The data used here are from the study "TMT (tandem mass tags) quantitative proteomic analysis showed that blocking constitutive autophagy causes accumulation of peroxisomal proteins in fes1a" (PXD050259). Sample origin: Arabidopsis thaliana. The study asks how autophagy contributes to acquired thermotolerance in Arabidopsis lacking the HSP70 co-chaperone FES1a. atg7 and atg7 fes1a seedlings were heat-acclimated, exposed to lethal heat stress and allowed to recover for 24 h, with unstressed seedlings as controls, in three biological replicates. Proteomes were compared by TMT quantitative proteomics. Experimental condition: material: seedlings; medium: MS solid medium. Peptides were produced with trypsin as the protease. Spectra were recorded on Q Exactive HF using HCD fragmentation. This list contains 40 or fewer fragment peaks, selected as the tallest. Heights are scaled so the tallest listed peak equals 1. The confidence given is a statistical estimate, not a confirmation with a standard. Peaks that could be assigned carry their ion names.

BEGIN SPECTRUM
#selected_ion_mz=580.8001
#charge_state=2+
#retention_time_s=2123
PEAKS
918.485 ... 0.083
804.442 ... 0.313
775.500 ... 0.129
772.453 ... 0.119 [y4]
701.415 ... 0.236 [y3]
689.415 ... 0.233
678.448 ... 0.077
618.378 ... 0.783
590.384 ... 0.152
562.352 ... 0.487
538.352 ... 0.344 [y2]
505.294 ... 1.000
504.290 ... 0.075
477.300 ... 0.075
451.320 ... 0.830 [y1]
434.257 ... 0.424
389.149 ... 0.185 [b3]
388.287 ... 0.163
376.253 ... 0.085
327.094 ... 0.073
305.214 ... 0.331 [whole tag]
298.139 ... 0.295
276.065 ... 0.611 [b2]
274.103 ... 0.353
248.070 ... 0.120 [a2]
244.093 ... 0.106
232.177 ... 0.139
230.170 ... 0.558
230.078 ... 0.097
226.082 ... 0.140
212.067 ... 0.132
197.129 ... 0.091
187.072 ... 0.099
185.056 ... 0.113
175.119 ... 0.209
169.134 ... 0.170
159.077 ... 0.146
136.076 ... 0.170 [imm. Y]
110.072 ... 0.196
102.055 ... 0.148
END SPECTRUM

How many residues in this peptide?
7 residues long.

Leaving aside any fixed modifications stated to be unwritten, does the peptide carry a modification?
Yes, this peptide carries carbamidomethylation on C2 and a TMTpro tag on K7.

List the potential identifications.
DC(+57.02)LAYSK(+304.21) (confidence 0.98)

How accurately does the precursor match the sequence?
By calculation the m/z is 580.8007, which means an error of -1.0 ppm.

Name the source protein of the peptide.
Putative NADPH dependent mannose 6-phosphate reductase (Q8LD92), residues 169 to 175; it is shared, with other genes numbering 4.